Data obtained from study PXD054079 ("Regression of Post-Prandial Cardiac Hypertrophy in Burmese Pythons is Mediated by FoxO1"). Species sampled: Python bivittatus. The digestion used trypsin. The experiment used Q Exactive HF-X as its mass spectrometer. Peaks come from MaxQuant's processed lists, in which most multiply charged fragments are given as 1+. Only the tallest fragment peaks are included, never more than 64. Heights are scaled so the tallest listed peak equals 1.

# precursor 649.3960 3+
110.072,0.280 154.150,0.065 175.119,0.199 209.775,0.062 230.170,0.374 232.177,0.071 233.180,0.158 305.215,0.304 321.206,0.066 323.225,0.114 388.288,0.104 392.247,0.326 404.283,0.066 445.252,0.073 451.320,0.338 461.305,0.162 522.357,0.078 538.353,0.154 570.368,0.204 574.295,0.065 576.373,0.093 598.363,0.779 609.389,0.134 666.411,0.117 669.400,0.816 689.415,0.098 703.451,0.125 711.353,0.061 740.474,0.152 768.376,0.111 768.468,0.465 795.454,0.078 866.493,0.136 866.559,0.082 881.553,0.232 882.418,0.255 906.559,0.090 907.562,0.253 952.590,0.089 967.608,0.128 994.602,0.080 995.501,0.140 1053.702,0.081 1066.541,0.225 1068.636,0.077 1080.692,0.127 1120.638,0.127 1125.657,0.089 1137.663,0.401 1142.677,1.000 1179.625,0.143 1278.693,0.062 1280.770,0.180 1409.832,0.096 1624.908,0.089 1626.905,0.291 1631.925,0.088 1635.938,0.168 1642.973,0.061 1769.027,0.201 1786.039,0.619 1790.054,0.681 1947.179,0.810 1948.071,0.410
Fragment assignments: 451.320: y1, 305.215: tag ion, 1280.770: b6, 538.353: y2, 866.493: y5, 967.608: b3, 1080.692: b4, 666.411: y3, 576.373: b5^2+, 866.559: b2, 795.454: y4
Match: [+304.2071]-K[+304.2071]ETLAEQSK[+304.2071] (confidence 90%)
Formula: C67[13C]21H151N15[15N]6O26 | Calculated monoisotopic mass: 1945.1666 Da | Precursor error: -0.2 ppm | Intensity explained: 13% | Backbone bonds with an ion: 7 of 8 | Protein: Hypoxia up-regulated protein 1 (HYOU1, A0A9F2RAI7) | Location: 836-844 | Order not fixed by the main ion series: K1-E2